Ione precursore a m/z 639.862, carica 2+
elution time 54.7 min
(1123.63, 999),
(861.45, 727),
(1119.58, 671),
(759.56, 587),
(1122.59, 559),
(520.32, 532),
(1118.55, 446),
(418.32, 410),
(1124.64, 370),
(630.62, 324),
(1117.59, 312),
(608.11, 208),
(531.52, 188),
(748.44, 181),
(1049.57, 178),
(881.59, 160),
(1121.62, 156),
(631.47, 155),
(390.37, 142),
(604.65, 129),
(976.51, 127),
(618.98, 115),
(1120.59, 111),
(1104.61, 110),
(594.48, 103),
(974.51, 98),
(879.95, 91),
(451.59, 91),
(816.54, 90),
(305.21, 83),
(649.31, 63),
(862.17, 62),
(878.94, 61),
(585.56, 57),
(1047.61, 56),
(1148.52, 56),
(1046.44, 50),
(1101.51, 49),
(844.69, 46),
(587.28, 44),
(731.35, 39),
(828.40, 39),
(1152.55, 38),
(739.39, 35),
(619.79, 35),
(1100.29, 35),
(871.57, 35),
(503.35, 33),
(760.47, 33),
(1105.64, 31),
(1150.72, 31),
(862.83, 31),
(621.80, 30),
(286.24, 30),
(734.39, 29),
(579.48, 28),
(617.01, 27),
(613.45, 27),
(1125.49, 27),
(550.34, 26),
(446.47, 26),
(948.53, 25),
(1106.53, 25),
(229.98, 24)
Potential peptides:
1. (+304.21)-IIVEGC(+57.02)QR, very high, 99%
Mods: a TMTpro tag on the N-terminus and carbamidomethylation on C6
Elemental formula: C48[13C]7H96N14[15N]2O16S
Monoisotopic mass: 1277.7086 Da
Explained intensity: 34%
Backbone bonds with an ion: 7 of 7
Peptide ends: one end was not made by the enzyme
Residues the ladder does not order: none
Annotated peaks: 861.45 y7; 759.56 b4; 520.32 y4; 418.32 b1; 531.52 b2; 748.44 y6; 390.37 a1; 976.51 b6; 1104.61 b7; 816.54 b5; 649.31 y5; 731.35 y6-NH3; 760.47 b4 M+1; 1105.64 b7 M+1; 286.24 y2-NH3; 613.45 b3-NH3

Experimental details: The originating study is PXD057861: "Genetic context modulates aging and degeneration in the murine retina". This one is from Mus musculus. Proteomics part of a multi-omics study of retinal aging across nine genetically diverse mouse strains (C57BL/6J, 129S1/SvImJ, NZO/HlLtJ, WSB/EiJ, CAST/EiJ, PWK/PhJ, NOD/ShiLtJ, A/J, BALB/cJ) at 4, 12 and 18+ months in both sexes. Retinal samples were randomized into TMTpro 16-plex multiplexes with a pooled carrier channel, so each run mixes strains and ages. Sample details: material: retina; mixed conditions: nine mouse strains at 4, 12 and 18 months, both sexes, plus pooled carrier channel. Proteins were proteolysed with trypsin. Instrument: Orbitrap Eclipse, CID. MS2 resolution: low (0.5 m/z tolerance).